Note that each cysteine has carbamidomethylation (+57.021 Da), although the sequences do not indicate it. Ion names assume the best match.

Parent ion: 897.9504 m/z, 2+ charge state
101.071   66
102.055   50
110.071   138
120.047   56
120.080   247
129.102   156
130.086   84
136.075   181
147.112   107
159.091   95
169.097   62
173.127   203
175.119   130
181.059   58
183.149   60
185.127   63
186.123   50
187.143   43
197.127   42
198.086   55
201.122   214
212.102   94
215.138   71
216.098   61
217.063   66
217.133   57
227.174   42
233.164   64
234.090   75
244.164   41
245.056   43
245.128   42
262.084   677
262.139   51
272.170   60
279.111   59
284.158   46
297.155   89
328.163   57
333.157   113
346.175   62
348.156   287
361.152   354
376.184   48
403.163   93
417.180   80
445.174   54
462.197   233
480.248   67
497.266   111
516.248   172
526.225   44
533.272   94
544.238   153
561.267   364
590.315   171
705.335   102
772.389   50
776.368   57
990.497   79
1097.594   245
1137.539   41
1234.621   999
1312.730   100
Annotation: [(101.07, "immonium Q"), (120.08, "immonium F"), (129.10, "y1-H2O"), (130.09, "y1-NH3"), (147.11, "y1"), (173.13, "a2"), (185.13, "int LA"), (187.14, "int TL-CO"), (197.13, "int VP"), (198.09, "int SQ-H2O"), (201.12, "b2"), (215.14, "int TL"), (216.10, "int SQ"), (217.13, "int PF-CO"), (234.09, "int M[+15.9949]N-CO"), (245.13, "int PF"), (262.08, "int M[+15.9949]N"), (262.14, "y2"), (284.16, "b3-CH4SO"), (328.16, "int PFT-H2O"), (346.18, "int PFT"), (348.16, "b3"), (361.15, "int M[+15.9949]NV"), (445.17, "b4-NH3"), (462.20, "b4"), (497.27, "b5-CH4SO"), (533.27, "a5"), (544.24, "b5-NH3"), (561.27, "b5"), (590.32, "y5"), (705.34, "y6"), (776.37, "y7"), (990.50, "y9"), (1234.62, "y11")]
Top hit: SIM[+15.9949]NVPFTLADSQLDK
Reliability: confident, 99%
Modified residues: oxidation on M3
Elemental formula: C78H127N19O27S
Calculated monoisotopic mass: 1793.8870 Da
Explained intensity: 69%
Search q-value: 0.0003
Measured neutral mass: 1793.886 Da
Residues the ladder does not order: S1-I2, P6-F7, T8-L9, S12-L14

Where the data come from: Digestion protease: trypsin. What were the spectra measured on? Q Exactive. Where isotope peaks gave a fragment's charge, it was converted to its singly charged m/z.